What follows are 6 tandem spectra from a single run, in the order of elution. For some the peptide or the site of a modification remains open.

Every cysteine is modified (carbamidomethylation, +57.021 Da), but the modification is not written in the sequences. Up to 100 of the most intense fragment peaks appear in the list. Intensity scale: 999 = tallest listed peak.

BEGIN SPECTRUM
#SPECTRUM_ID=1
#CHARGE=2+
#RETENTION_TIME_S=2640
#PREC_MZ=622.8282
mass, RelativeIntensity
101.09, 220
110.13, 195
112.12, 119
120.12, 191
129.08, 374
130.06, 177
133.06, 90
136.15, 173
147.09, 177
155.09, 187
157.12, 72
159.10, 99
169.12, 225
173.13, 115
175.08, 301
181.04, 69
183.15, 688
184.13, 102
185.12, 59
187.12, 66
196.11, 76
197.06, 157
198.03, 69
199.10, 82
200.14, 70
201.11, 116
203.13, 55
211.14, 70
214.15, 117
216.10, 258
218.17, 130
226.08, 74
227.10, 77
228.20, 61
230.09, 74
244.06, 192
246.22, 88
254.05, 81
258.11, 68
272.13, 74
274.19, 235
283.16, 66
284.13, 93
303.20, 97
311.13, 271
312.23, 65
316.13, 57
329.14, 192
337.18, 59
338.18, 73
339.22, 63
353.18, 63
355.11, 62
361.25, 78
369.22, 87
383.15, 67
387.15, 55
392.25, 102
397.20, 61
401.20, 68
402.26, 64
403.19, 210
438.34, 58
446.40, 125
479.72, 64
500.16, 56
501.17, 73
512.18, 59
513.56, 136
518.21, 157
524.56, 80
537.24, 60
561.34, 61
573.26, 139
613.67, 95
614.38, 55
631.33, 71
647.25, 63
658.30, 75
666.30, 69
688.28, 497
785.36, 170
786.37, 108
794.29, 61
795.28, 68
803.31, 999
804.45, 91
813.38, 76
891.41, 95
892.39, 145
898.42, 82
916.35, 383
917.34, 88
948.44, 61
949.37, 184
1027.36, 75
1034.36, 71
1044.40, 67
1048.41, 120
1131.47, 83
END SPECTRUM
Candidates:
- ISQIN(deam)GIDEVR [high]
Assignments: y7 (803.31), b2-H2O (183.15), y6 (688.28), y8 (916.35), y1 (175.08), b3-H2O (311.13), y2 (274.19), y3 (403.19), b3 (329.14), y7-H2O (785.36), y4 (518.21), b2 (201.11), a2 (173.13), precursor-H2O²⁺ (613.67), y7 13C (804.45), y8 13C (917.34), y10 (1131.47), y8-H2O (898.42), y4-NH3 (501.17), y1-H2O (157.12), y5 (631.33), y9 (1044.40), y5²⁺ (316.13), y4-H2O (500.16)

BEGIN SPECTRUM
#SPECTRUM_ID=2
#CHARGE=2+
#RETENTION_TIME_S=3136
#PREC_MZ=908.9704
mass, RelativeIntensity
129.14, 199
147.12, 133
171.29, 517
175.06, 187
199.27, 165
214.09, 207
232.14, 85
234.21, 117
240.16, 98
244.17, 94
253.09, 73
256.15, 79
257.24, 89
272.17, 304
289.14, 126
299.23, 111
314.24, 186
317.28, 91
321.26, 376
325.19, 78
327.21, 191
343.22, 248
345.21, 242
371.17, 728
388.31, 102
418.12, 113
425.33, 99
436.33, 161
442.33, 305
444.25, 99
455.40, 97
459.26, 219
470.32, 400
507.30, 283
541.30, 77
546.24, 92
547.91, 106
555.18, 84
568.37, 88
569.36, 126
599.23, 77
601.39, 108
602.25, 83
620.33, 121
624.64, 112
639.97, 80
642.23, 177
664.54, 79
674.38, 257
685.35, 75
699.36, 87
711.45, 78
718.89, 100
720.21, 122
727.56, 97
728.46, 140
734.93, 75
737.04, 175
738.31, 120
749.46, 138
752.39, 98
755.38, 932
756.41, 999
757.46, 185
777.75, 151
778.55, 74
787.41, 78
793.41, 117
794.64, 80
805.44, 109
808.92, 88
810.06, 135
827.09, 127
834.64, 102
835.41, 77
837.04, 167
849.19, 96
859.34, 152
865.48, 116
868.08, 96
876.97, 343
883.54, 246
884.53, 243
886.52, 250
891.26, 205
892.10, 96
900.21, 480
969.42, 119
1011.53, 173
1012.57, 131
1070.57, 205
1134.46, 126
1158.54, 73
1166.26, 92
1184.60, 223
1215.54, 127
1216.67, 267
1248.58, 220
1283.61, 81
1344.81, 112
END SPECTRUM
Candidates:
- GSSLQQGFQ(deam)KPAQAVNR [low]
- GSSLQQ(deam)GFQKPAQAVNR [very low]
- GSSLQQGFQKPAQ(deam)AVNR [very low]
Assignments, taking the likeliest candidate: y7 (755.38), precursor-H2O²⁺ (900.21), y8²⁺ (442.33), y2-NH3 (272.17), y11 (1216.67), y8 (883.54), b4 (345.21), y4 (459.26), b3-H2O (214.09), b4-H2O (327.21), y1 (175.06), y13²⁺ (737.04), y15²⁺ (837.04), y9 (1012.57), y5-H2O (569.36), y2 (289.14), y14²⁺ (793.41), y12 (1344.81), b8 (805.44), b6 (601.39), y3 (388.31), a4 (317.28), b3 (232.14), b8-H2O (787.41)

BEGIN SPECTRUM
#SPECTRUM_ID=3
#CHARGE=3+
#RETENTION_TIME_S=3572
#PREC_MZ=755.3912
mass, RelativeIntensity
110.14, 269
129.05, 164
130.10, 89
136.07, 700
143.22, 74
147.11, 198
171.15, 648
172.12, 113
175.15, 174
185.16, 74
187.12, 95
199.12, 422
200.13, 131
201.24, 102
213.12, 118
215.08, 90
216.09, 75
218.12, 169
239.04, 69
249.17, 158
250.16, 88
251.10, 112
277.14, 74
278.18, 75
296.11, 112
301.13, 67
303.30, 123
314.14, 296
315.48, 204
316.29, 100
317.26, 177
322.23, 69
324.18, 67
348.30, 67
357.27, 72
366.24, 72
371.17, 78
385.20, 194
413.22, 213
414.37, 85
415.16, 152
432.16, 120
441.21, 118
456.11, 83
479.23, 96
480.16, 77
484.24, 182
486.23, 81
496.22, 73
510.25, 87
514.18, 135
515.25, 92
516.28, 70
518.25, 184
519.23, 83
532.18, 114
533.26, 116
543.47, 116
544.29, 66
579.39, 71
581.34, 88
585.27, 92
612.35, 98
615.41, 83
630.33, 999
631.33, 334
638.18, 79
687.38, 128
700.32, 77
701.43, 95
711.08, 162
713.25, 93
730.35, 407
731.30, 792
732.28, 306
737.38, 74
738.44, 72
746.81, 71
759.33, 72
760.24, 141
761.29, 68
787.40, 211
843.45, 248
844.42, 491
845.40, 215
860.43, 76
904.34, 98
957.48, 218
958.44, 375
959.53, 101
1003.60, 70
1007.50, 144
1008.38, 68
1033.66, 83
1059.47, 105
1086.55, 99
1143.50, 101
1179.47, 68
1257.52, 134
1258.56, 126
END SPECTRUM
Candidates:
- VVYRPDINQ(deam)GNYLTPTDVAK [low]
- VVYRPDIN(deam)QGNYLTPTDVAK [very low]
- VVYRPDINQGN(deam)YLTPTDVAK [very low]
Assignments, taking the likeliest candidate: y6 (630.33), y7 (731.30), imm(Y) (136.07), a2 (171.15), y8 (844.42), b2 (199.12), b6 (730.35), y6 13C (631.33), y7 13C (732.28), b7 (843.45), b8 (957.48), y8 13C (845.40), y1 (147.11), b4 (518.25), y3 (317.26), y2 (218.12), y1-H2O (129.05), b12²⁺ or y13²⁺ (711.08), y4-NH3 (415.16), y9 (1007.50), b11 (1257.52), b11 13C (1258.56), y4 (432.16), y5 (533.26), b19²⁺ (1059.47), b10 (1143.50), b9 (1086.55), y6-H2O (612.35), b8²⁺ (479.23), b4 13C (519.23), b5 (615.41), y18²⁺ (1033.66), y9 13C (1008.38)

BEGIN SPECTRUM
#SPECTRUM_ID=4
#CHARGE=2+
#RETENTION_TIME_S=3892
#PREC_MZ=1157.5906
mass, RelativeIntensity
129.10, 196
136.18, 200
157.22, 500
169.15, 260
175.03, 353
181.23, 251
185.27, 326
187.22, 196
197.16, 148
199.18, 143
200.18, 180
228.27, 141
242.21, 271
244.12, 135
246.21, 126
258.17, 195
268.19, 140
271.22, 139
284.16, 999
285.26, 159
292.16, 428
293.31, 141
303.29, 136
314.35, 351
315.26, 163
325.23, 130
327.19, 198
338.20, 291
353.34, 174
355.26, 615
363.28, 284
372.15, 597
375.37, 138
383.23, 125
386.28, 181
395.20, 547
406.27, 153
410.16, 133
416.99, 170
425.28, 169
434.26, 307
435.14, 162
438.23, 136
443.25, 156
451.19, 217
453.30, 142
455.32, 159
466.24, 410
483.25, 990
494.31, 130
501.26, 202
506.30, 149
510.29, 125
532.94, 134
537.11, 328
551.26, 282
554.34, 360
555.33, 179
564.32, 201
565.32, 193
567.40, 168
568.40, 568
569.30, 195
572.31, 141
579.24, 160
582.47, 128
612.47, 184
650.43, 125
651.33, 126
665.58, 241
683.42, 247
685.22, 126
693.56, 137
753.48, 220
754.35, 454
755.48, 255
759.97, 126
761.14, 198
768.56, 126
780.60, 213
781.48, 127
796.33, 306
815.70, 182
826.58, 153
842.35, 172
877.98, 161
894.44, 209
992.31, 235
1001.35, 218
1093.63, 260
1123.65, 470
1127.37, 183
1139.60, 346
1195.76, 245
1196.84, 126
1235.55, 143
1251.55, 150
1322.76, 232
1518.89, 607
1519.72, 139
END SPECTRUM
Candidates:
- AIEPADAQPVAQTQNSELIYR [high]
Assignments: y13 (1518.89), a2 (157.22), y9 (1123.65), y1 (175.03), b3 (314.35), b2 (185.27), b8 (796.33), y2 (338.20), y11 (1322.76), y18²⁺ (1001.35), y3 (451.19), y6 (780.60), y7 (894.44), y4 (564.32), imm(Y) (136.18), b6-H2O (579.24), y10 (1251.55), y13 13C (1519.72), y5 (693.56), y6 13C (781.48), y13²⁺ (759.97), b7-H2O (650.43), a4 (383.23)

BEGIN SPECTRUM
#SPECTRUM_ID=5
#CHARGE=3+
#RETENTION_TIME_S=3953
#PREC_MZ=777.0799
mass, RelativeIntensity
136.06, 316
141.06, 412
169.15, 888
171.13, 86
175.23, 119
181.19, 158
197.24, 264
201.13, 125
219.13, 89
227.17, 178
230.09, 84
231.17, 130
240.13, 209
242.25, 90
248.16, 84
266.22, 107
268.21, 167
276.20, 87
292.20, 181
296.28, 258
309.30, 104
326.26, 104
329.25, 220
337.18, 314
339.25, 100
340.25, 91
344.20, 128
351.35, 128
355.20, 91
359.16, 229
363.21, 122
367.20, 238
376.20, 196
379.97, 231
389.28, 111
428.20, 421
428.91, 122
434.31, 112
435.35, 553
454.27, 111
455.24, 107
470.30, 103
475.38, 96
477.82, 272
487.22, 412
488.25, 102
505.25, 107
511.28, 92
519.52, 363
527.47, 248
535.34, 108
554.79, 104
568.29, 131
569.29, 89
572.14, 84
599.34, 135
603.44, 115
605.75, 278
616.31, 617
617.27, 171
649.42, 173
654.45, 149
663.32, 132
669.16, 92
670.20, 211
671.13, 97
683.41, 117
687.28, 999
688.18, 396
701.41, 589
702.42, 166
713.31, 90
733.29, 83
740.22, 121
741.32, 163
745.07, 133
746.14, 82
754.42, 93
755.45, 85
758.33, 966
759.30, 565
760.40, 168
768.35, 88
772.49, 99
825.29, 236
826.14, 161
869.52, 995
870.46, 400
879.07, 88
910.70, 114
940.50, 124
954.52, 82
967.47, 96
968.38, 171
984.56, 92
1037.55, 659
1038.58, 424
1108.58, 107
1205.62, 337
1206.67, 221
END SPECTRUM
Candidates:
- (+26)-FGQQEAAPVVAPAPAPAPEVQTK [medium]
Assignments: b6 (687.28), y8 (869.52), b7 (758.33), y10 (1037.55), b5 (616.31), y6 (701.41), b7 13C (759.30), y8²⁺ (435.35), y10 13C (1038.58), b8²⁺ (428.20), b4 (487.22), y8 13C (870.46), b6 13C (688.18), y10²⁺ (519.52), y12 (1205.62), b3 (359.16), y12 13C (1206.67), y3 (376.20), b5 13C (617.27), y6 13C (702.42), b7-NH3 (741.32), b2 or y2-NH3 (231.17), y6²⁺ (351.35), y9 (940.50), y6-H2O (683.41), y12²⁺ (603.44), y11 (1108.58), y11²⁺ (554.79), b4 13C (488.25), y7 (772.49), y4 (475.38), y7-H2O (754.42), y2 (248.16), y2-H2O (230.09), b9 (954.52)

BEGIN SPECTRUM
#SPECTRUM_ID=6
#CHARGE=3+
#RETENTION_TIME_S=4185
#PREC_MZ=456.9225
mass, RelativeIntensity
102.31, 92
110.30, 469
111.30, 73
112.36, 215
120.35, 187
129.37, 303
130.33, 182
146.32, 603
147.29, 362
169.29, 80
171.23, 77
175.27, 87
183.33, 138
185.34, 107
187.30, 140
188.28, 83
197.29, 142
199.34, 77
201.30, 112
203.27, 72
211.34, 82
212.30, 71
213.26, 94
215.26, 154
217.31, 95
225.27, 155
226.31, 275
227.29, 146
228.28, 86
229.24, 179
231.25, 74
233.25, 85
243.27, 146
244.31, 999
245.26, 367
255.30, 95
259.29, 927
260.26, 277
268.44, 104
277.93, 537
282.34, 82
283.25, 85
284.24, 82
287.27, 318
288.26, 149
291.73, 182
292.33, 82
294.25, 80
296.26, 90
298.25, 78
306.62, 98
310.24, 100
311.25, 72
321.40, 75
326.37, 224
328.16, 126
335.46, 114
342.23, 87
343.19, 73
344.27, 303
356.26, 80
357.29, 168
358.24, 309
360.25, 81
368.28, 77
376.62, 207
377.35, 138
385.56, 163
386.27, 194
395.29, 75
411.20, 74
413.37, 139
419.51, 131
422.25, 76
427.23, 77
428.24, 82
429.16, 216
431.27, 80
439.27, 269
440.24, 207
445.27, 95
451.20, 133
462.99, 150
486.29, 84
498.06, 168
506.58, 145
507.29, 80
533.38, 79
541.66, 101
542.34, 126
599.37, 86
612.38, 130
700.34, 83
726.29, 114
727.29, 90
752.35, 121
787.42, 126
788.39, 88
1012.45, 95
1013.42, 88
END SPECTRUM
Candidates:
- (+26)-LFASHSTIELPK [fairly high]
Assignments: y2 (244.31), a2 (259.29), imm(H) (110.30), b2 (287.27), b3 (358.24), imm(F) (120.35), y3 (357.29), y8²⁺ (462.99), y9²⁺ (506.58), precursor-H2O³⁺ (451.20), y7 (787.42), b6²⁺ (335.46), b4 (445.27), y5 (599.37), y4 (486.29), b4-H2O (427.23)

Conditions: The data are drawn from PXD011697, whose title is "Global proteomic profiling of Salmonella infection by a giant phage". The biological material was derived from Salmonella phage SPN3US. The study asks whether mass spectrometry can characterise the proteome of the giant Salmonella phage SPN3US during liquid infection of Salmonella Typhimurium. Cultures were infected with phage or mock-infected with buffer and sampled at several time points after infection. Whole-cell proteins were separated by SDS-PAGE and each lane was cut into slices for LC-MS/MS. The protein sample was treated with trypsin for digestion. The instrument in this experiment was Orbitrap Fusion Lumos. Fragment m/z values are accurate only to about 0.5.